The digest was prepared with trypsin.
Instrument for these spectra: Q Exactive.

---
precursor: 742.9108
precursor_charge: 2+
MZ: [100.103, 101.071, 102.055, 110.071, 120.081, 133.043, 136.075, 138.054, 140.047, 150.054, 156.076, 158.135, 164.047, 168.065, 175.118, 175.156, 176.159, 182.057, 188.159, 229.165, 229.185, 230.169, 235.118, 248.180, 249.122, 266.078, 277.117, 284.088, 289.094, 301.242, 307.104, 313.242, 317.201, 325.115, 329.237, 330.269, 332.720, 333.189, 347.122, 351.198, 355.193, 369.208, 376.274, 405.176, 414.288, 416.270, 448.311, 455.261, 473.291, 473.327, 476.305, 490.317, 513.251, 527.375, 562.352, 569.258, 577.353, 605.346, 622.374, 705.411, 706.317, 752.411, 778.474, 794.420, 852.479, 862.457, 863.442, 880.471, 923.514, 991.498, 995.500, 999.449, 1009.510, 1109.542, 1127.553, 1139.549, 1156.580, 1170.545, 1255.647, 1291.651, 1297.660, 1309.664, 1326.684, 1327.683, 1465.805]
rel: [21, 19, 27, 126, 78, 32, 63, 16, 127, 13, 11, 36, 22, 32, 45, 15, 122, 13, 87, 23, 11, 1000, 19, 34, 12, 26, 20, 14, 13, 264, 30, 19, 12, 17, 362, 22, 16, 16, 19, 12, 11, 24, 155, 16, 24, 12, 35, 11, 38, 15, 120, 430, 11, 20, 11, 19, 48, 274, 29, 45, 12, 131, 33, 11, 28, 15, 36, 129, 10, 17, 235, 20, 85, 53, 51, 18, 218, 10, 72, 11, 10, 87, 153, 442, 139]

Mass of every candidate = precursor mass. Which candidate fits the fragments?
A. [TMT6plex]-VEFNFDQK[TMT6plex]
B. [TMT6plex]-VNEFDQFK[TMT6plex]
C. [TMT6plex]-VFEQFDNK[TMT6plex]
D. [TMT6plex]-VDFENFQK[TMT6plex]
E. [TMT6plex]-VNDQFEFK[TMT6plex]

Answer: C

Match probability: 99%
Marked peaks: imm Q = 101.071 | imm E = 102.055 | imm F = 120.081 | whole tag = 230.169 | FE-CO internal = 249.122 | FE internal = 277.117 | a1 = 301.242 | b1 = 329.237 | y1 = 376.274 | FEQ internal = 405.176 | a2 = 448.311 | y2-NH3 = 473.291 | b2 = 476.305 | y2 = 490.317 | a3 = 577.353 | b3 = 605.346 | y4 = 752.411 | a5 = 852.479 | b5-H2O = 862.457 | b5-NH3 = 863.442 | b5 = 880.471 | y6-H2O = 991.498 | b6 = 995.500 | y6 = 1009.510 | b7 = 1109.542 | y7-NH3 = 1139.549 | y7 = 1156.580